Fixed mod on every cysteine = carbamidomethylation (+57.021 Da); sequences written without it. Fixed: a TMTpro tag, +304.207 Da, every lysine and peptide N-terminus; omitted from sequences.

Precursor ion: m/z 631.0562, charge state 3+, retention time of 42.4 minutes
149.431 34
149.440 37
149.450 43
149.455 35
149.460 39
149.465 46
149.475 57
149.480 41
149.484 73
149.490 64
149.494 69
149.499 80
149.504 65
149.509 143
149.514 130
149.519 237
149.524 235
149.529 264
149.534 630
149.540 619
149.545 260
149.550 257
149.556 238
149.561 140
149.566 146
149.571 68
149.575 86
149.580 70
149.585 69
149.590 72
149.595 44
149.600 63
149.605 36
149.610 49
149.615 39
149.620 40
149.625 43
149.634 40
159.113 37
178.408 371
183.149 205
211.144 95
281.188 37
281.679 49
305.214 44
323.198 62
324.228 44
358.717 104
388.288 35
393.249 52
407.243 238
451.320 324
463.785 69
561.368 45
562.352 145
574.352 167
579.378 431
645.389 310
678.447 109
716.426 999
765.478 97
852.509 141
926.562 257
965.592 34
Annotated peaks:
- y1, 451.32
- y2, 579.38
- y3, 678.45
- y4, 765.48
- y5, 852.51
- y6, 965.59
- b3, 574.35
- b4, 645.39
- b5, 716.43
- b7, 926.56
- y2-H2O, 561.37
- y2-NH3, 562.35
- y2-NH3^2, 281.68
- int. PII, 324.23
- intact tag, 305.21
Top candidate: PTAAAPIISSVQK
Certainty: 0.99
Next best: none found
Formula: C73[13C]14H149N17[15N]4O24
Calculated mass: 1890.1435 Da
Matched intensity: 35%
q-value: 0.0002
Measured neutral mass: 1890.147 Da
Order taken from the database: P1-A3, P6-I7

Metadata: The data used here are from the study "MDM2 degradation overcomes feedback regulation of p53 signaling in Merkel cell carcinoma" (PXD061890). Sample source (organism): Homo sapiens. The digesting enzyme was trypsin. Note that the data were acquired on Orbitrap Fusion Lumos with HCD fragmentation.